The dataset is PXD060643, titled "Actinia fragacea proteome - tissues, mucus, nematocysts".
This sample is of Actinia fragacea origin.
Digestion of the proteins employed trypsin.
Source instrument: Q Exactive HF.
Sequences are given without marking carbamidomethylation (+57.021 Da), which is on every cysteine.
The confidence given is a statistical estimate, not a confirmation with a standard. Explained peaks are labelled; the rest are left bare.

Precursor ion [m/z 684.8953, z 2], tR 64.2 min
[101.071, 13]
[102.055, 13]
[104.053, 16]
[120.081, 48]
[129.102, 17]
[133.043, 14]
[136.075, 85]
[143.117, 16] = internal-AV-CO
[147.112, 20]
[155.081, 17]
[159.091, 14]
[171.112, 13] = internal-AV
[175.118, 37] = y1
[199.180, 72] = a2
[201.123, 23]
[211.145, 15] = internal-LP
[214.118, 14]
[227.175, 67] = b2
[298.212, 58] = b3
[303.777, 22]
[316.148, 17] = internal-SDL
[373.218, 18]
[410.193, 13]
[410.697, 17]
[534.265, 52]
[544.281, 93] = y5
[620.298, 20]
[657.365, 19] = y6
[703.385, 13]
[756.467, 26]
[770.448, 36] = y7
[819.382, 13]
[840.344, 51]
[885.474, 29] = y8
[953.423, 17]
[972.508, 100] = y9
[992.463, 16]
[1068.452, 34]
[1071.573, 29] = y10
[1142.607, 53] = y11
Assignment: ILAVSDLLPNGTR 99%
Mods: none; Chemical formula: C60H105N17O19; Calculated mass: 1367.7773 Da; Matched intensity: 52%; Measured neutral mass: 1367.776 Da